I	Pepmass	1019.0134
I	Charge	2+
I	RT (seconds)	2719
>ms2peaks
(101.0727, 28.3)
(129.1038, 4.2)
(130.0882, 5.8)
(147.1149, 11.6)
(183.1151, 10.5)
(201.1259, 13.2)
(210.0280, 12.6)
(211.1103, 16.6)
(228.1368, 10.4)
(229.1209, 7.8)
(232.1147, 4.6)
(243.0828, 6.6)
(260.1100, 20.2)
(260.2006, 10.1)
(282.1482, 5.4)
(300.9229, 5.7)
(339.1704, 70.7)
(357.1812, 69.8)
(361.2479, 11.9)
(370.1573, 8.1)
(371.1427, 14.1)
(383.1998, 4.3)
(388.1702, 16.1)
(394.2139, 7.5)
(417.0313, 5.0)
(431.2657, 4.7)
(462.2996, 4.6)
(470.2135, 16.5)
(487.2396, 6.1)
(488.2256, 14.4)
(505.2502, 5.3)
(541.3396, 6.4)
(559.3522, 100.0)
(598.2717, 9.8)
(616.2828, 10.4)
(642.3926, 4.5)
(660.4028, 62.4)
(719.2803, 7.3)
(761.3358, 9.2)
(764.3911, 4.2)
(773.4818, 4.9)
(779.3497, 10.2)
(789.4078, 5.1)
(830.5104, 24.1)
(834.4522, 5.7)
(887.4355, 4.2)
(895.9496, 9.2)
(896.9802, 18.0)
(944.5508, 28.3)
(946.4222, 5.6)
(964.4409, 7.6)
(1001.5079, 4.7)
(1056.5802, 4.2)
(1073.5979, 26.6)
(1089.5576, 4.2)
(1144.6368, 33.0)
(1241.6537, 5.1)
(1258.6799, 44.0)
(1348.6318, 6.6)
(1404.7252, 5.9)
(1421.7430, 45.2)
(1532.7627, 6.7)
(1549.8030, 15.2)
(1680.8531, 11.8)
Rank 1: EVQMQYNAENGITPTTIK (prob. 0.99)
PTMs: none
Share of listed intensity explained: 85%
Protein: UvrABC system protein B (uvrB, A0A9Q3SW02)
Fragment assignments: immonium Q at 101.0727, y1-H2O+ at 129.1038, y1-NH3+ at 130.0882, y1+ at 147.1149, a2+ at 201.1259, b2-H2O+ at 211.1103, int VQ at 228.1368, b2+ at 229.1209, int QM-CO at 232.1147, int QM at 260.1100, y2+ at 260.2006, b3-H2O+ at 339.1704, b3+ at 357.1812, y3+ at 361.2479, int QMQ at 388.1702, y4+ at 462.2996, b4-H2O+ at 470.2135, int VQMQ at 487.2396, b4+ at 488.2256, y5-H2O+ at 541.3396, y5+ at 559.3522, b5-H2O+ at 598.2717, b5+ at 616.2828, y6-H2O+ at 642.3926, y6+ at 660.4028, b6-H2O+ at 761.3358, y7+ at 773.4818, b6+ at 779.3497, y8+ at 830.5104, y16-H2O++ at 895.9496, y9+ at 944.5508, b8-H2O+ at 946.4222, b8+ at 964.4409, y10-NH3+ at 1056.5802, y10+ at 1073.5979, y11+ at 1144.6368, y12-NH3+ at 1241.6537, y12+ at 1258.6799, y13-NH3+ at 1404.7252, y13+ at 1421.7430, y14-NH3+ at 1532.7627, y14+ at 1549.8030, y15+ at 1680.8531

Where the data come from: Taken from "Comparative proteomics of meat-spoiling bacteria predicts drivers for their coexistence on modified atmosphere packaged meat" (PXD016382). Cleaved with trypsin. Spectra were recorded on Q Exactive HF-X using HCD fragmentation.